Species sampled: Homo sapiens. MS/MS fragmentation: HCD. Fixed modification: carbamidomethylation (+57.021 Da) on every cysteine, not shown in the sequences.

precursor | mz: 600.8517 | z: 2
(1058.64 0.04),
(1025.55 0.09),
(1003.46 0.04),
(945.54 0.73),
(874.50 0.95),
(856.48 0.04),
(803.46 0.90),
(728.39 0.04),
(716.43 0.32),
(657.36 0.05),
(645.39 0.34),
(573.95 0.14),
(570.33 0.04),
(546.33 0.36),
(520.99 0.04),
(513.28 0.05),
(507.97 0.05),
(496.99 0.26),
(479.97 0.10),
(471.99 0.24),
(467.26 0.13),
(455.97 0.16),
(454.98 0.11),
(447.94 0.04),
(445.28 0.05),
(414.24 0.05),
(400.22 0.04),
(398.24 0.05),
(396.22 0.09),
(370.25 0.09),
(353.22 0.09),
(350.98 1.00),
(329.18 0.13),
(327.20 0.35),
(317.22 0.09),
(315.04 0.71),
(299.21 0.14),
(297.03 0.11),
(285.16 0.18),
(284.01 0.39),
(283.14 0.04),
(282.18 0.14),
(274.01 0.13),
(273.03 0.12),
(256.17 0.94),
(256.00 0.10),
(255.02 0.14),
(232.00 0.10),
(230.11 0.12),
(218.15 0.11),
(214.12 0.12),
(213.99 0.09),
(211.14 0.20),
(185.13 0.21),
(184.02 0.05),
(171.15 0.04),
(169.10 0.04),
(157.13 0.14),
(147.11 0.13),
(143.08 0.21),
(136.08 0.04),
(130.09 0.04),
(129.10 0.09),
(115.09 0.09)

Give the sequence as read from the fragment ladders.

Neutral precursor mass: 1199.689 Da, from m/z 600.8517 at charge 2+.

y ions, from the C-terminus, starting at water plus a proton (19.018):
y1 147.11: +128.09 = K
y2 218.15: +71.04 = A
y3 317.22: +99.07 = V
y4 445.28: +128.06 = Q
y5 546.33: +101.05 = T
y6 645.39: +99.06 = V
y7 716.43: +71.04 = A
y8 803.46: +87.03 = S
y9 874.50: +71.04 = A
y10 945.54: +71.04 = A
Last y -> MH+ (whole peptide): 255.16 = a mass that would fit R + V

For the b series, read from the N-terminus and start from a proton (1.007):
b2 143.08: +142.07 = maybe A + A
b3 256.17: +113.09 = L/I
b4 327.20: +71.03 = A
b5 398.24: +71.04 = A

That gives (142.07 Da)LAASAVTQVAK; these steps do not settle the rest. L is written for L/I.

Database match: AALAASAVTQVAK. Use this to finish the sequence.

142.07 Da is AA, whose residues add up to 142.074.
Calculated mass 1199.687 Da; observed 1199.689 Da.

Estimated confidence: 99%
Ions assigned: 874.50 = y9; 256.17 = b3; 803.46 = y8; 945.54 = y10; 546.33 = y5; 327.20 = b4; 645.39 = y6; 716.43 = y7; 185.13 = int. AL; 143.08 = b2; 157.13 = int. AL-CO; 299.21 = y3-H2O; 467.26 = b6-H2O; 329.18 = int. VTQ; 147.11 = y1; 230.11 = int. TQ; 218.15 = y2; 317.22 = y3; 115.09 = a2; 370.25 = a5; 129.10 = y1-H2O; 398.24 = b5; 445.28 = y4; 400.22 = int. AVTQ; 856.48 = y9-H2O; 130.09 = y1-NH3